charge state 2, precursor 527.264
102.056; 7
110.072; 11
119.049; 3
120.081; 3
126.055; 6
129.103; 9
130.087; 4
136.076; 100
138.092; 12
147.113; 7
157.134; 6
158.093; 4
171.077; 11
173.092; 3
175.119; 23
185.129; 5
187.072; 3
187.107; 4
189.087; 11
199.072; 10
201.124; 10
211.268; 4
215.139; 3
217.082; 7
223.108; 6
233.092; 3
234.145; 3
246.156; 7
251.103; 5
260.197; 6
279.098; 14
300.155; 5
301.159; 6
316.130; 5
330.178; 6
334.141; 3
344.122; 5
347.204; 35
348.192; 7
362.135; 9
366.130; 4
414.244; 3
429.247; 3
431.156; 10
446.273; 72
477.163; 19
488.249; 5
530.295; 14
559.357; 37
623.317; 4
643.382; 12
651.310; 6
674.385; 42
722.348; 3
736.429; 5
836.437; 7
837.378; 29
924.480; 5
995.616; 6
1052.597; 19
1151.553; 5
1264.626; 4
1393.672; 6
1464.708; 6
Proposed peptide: ESYDIVTAR (prob. 99%)
PTMs: none
Chemical formula: C45H72N12O17
Calculated monoisotopic mass: 1052.5138 Da
Explained intensity: 62%
Cleavages seen: 8 of 8
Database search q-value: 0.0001
From protein: Ribosomal RNA small subunit methyltransferase G (rsmG, P25813)
Residues the ladder does not order: none
Annotation: 136.076 (imm. Y), 446.273 (y4), 674.385 (y6), 559.357 (y5), 347.204 (y3), 175.119 (y1), 477.163 (b4-18), 279.098 (internal YD), 189.087 (a2), 199.072 (b2-18), 201.124 (internal VT), 362.135 (b3-18), 246.156 (y2), 102.056 (a1), 217.082 (b2), 223.108 (internal SY-28), 330.178 (y3-17), 251.103 (internal SY), 924.480 (y8), 158.093 (y1-17), 366.130 (internal SYD), 233.092 (internal SY-18), 173.092 (internal TA), 429.247 (y4-17)

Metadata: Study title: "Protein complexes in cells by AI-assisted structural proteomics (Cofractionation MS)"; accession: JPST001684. The origin of the sample is Bacillus subtilis subsp. subtilis str. 168. Recorded for this sample: strain: 168. Proteolysis: trypsin. Spectrometer: Q Exactive.